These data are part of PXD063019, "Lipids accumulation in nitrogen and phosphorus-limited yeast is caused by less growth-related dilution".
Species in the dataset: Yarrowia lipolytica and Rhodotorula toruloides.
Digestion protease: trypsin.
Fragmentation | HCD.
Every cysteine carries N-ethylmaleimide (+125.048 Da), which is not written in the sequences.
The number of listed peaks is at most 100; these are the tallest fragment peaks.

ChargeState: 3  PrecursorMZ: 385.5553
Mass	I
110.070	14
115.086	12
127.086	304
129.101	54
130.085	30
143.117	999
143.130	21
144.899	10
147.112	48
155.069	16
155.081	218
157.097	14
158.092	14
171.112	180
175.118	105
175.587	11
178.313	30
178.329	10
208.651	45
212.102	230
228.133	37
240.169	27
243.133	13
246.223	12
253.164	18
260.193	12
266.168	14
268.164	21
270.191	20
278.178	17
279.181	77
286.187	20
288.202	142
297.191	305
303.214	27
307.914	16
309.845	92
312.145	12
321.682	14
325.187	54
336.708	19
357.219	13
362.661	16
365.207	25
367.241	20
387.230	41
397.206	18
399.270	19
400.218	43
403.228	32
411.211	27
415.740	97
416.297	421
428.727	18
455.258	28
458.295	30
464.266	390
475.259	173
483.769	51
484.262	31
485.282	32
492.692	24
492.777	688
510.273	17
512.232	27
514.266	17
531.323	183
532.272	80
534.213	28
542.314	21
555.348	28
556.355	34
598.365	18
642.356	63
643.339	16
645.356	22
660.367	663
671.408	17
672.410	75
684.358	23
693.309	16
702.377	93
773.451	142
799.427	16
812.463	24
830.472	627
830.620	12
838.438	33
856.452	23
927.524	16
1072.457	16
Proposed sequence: AVGPGIEDLRK
Confidence: 99%
Error: -1.3 ppm
Backbone bonds with an ion: 10 of 10
Measured neutral mass: 1153.644 Da
Stretches of unproven order: none
Identified fragments: [(147.11, "y1"), (303.21, "y2"), (416.30, "y3"), (208.65, "y3++"), (531.32, "y4"), (266.17, "y4++"), (660.37, "y5"), (773.45, "y6"), (387.23, "y6++"), (830.47, "y7"), (415.74, "y7++"), (927.52, "y8"), (464.27, "y8++"), (309.85, "y8+++"), (492.78, "y9++"), (542.31, "y10++"), (171.11, "b2"), (228.13, "b3"), (325.19, "b4"), (129.10, "y1-H2O"), (130.09, "y1-NH3"), (286.19, "y2-NH3"), (399.27, "y3-NH3"), (642.36, "y5-H2O"), (643.34, "y5-NH3"), (321.68, "y5-H2O++"), (812.46, "y7-H2O"), (455.26, "y8-H2O++"), (483.77, "y9-H2O++"), (484.26, "y9-NH3++"), (143.12, "a2"), (297.19, "a4"), (127.09, "int GP-CO"), (155.08, "int GP"), (157.10, "int VG"), (212.10, "int GPG"), (243.13, "int IE"), (268.16, "int PGI"), (270.19, "int LR"), (397.21, "int PGIE"), (512.23, "int PGIED")]